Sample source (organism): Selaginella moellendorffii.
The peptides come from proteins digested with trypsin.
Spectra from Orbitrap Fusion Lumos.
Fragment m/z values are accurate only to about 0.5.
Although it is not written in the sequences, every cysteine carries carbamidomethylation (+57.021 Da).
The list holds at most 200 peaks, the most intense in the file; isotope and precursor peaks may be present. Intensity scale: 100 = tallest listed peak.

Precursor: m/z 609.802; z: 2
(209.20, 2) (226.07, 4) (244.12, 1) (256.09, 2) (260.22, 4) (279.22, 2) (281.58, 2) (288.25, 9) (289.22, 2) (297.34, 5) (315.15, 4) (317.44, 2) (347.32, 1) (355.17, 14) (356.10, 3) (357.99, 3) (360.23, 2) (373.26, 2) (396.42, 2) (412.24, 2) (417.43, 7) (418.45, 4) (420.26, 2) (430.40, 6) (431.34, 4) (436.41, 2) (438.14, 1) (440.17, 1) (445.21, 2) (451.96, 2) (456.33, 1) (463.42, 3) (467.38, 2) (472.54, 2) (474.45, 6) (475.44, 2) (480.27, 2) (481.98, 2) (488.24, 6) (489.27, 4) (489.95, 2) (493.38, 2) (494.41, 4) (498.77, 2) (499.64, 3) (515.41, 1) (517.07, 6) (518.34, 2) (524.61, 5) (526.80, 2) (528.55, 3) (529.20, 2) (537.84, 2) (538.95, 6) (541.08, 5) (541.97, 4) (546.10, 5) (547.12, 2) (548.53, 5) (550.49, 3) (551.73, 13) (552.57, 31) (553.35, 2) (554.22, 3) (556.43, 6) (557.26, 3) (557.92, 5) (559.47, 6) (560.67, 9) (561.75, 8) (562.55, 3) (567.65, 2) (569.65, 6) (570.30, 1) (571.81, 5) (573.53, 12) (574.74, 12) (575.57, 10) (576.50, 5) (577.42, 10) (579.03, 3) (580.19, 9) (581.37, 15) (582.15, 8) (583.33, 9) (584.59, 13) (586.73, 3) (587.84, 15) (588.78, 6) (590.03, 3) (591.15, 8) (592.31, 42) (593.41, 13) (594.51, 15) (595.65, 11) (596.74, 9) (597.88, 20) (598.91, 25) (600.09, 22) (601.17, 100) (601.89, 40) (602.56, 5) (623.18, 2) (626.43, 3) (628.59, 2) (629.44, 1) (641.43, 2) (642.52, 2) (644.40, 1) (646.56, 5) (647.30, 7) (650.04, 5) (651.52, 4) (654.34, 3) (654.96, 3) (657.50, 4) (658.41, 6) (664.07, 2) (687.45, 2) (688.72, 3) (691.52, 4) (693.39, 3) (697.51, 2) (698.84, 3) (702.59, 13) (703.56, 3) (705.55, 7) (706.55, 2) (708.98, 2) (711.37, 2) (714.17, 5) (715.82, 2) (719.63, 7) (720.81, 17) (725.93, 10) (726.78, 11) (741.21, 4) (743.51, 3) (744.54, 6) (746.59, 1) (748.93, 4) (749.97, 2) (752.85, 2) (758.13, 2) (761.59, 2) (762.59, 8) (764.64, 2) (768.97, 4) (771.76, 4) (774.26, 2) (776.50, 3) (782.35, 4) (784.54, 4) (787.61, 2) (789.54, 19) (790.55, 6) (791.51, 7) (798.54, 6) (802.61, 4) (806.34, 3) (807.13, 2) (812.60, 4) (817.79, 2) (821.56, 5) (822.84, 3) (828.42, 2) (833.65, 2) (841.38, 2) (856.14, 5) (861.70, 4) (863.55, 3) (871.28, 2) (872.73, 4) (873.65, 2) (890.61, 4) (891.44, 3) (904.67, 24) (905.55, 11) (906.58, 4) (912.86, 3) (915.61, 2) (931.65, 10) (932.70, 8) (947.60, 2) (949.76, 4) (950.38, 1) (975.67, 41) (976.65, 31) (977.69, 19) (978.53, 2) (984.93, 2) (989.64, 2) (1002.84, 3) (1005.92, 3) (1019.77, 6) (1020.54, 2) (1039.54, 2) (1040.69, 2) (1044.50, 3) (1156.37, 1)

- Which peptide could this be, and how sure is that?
  DKADSEGVEIR
Confidence: very high, 99%
Alternatives: none in contention

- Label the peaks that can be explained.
  m/z 288.25: y2
m/z 297.34: b3-H2O
m/z 417.43: y3
m/z 430.40: b4
m/z 552.57: y10++
m/z 556.43: y5-NH3
m/z 573.53: y5
m/z 601.17: p-H2O++
m/z 702.59: y6
m/z 784.54: b8-H2O
m/z 789.54: y7
m/z 790.55: y7 isotope
m/z 802.61: b8
m/z 904.67: y8
m/z 905.55: y8 isotope
m/z 931.65: b9
m/z 975.67: y9
m/z 976.65: y9 isotope

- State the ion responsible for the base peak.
  Peak m/z 601.17 -> p-H2O++: the whole peptide after loss of water.